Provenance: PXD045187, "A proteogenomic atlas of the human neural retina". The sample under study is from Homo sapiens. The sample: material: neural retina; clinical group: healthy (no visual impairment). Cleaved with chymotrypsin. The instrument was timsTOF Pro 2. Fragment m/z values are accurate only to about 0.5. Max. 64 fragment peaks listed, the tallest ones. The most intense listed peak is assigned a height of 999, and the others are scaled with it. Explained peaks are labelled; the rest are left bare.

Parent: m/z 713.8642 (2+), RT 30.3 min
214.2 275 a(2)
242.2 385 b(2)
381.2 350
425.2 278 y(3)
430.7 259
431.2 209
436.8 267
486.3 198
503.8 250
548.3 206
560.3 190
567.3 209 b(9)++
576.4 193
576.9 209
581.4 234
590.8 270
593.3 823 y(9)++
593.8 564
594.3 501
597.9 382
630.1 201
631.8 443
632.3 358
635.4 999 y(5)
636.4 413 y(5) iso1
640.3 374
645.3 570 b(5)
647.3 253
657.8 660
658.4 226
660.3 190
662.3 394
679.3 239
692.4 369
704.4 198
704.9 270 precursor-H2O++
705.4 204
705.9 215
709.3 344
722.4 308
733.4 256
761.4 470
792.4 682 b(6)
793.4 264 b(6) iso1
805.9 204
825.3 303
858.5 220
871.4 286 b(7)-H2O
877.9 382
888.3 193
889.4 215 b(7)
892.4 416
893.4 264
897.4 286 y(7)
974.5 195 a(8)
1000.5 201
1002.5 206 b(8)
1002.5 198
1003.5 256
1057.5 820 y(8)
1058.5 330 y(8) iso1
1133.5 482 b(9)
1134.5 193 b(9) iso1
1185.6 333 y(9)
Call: IQKC[Carbamidomethyl]DFPIMKF
Reliability: 99%
Molecular formula: C66H103N15O16S2
Protein's organism: Homo sapiens
Observed mass: 1425.714 Da
Order not fixed by the main ion series: I1-Q2, K10-F11